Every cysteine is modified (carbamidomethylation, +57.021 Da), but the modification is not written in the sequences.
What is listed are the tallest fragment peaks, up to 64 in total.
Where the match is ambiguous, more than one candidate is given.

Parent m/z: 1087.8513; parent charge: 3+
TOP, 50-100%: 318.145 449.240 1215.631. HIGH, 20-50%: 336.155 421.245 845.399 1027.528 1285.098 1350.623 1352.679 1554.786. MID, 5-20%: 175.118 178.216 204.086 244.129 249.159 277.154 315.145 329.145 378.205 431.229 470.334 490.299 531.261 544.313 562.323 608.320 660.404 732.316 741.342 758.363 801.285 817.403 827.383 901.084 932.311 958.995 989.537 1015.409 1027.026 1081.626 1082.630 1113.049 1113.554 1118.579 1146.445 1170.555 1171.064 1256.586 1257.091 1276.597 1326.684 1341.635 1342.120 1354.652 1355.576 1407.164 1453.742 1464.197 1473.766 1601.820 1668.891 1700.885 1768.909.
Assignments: 175.118 (y1 +R); 490.299 (y4 +LTT); 660.404 (y6 +GI); 989.537 (y9 +SNQ); 1118.579 (y10 +E); 1215.631 (y11 +P); 608.320 (y11^2); 1352.679 (y12 +H); 1453.742 (y13 +T); 1554.786 (y14 +T); 1768.909 (y16 +TI); 1027.026 (y18^2 +HF); 1113.049 (y20^2 +GD); 1170.555 (y21^2 +D); 1256.586 (y23^2 +GD); 1285.098 (y24^2 +G); 1350.623 (y25^2 +M); 1407.164 (y26^2 +I); 336.155 (b3 +ATY); 449.240 (b4 +L); 562.323 (b5 +I); 318.145 (b3-18); 431.229 (b4-18); 544.313 (b5-18); 421.245 (a4); 249.159 (internal YL-28); 277.154 (internal YL); 1027.528 (y18^2 13C); 1113.554 (y20^2 13C); 1171.064 (y21^2 13C); 1257.091 (y23^2 13C)
ID: ATYLIMGGDDGDHFTITTHPESNQGILTTR
Confidence: confident, 99%
Close rivals: nothing close
Modifications: none; Molecular formula: C140H217N39O49S; Monoisotopic mass: 3260.5408 Da; Mass error: -2.7 ppm; Protein: Cadherin-3 (CDH3, P22223); Protein positions: 364-393; Observed mass: 3260.532 Da; Residues the ladder does not order: A1-Y3, G8-D9, G11-D12, H13-F14, T15-I16, S22-Q24, G25-I26, L27-T29

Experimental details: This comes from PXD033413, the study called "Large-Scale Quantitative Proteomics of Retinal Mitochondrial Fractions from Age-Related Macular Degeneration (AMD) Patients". The origin of the sample is Homo sapiens. The sample: material: retinal pigment epithelium, organelle-enriched fraction; clinical group: no AMD (Minnesota Grading System stage 1). Proteins were cut into peptides with trypsin. The spectra were recorded on Orbitrap Fusion Lumos.